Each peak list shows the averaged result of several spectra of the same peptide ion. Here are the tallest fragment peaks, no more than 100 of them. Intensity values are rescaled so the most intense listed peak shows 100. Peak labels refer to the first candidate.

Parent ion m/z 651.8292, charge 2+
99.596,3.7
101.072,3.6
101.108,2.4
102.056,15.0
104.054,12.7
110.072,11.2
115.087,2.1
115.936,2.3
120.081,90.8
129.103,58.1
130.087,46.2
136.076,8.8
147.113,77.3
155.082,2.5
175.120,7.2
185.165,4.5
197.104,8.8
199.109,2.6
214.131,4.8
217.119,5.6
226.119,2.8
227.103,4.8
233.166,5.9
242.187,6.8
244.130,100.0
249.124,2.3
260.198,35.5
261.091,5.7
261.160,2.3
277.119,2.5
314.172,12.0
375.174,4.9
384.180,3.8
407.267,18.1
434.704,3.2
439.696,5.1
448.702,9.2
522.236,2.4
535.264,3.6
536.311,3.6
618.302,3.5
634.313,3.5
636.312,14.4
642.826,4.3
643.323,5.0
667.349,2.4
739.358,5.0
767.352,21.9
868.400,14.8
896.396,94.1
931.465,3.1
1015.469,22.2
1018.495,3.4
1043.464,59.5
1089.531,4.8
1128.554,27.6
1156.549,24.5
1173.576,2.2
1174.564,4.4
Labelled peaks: 896.396 b8; 120.081 Imm-F; 147.113 y1; 1043.464 b9; 129.103 y1-H2O; 130.087 y1-NH3; 260.198 y2; 1128.554 a10; 1156.549 b10; 1015.469 a9; 767.352 b7; 407.267 y3; 102.056 Imm-E; 868.400 a8; 636.312 b6; 104.054 Imm-M; 448.702 b8^2+; 197.104 b2-NH3; 136.076 Imm-Y; 242.187 y2-H2O; 233.166 internal FL-CO; 261.091 internal ME; 439.696 b8-H2O^2+; 739.358 a7; 643.323 p-NH3^2+; 375.174 b7-H2O^2+; 214.131 b2; 1089.531 y9; 642.826 p-H2O^2+; 384.180 b7^2+; 535.264 b5; 536.311 y4; 618.302 b6-H2O; 1018.495 y8; 931.465 y7; 277.119 internal EF; 522.236 b9^2+; 667.349 y5; 101.108 Imm-K; 249.124 internal EF-CO; 261.160 internal FL
Best candidate: GRASYTMEFLK, 99%
Modifications: none | Theoretical neutral mass: 1301.6438 Da | Share of listed intensity explained: 81% | Taxon: Escherichia coli

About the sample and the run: The origin of the sample is Escherichia coli. Frag. method: HCD.